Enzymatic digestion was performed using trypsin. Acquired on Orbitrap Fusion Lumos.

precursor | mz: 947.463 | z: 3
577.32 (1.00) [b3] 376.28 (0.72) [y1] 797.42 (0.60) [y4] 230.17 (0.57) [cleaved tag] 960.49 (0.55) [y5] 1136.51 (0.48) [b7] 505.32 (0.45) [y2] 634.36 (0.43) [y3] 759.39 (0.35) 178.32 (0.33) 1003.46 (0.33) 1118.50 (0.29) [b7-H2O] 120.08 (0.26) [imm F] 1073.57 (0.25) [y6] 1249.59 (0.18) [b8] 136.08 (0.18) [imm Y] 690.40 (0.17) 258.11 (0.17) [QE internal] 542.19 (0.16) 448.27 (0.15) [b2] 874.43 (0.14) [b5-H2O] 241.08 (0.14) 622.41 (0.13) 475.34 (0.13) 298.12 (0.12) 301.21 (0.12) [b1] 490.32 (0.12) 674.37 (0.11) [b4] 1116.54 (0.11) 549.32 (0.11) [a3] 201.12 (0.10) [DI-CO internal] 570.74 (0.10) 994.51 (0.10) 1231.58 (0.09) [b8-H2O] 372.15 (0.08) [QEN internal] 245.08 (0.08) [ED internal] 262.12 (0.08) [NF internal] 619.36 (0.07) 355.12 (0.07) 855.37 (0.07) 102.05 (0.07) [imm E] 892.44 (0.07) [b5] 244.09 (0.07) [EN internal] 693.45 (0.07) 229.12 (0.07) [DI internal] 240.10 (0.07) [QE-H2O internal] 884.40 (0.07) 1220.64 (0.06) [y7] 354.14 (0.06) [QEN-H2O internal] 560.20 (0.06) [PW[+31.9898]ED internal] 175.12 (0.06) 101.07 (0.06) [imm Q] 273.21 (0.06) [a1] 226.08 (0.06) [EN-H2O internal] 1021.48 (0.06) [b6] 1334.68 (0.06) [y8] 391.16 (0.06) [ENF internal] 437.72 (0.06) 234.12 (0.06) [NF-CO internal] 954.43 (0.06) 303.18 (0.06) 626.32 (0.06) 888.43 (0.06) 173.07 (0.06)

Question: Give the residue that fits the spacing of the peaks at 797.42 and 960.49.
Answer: Delta = 163.07; match: tyrosine (Y) (residue mass 163.06).

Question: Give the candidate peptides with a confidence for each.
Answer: [+229.1629]-AFEPW[+31.9898]EDIQENFLYYEEK[+229.1629] - high, 90%

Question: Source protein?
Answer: C->U-editing enzyme APOBEC-2 (Apobec2, Q9WV35), residues 201 to 218.

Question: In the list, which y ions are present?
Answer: y1, y2, y3, y4, y5, y6, y7 and y8.

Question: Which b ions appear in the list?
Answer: b1, b2, b3, b4, b5, b6, b7 and b8.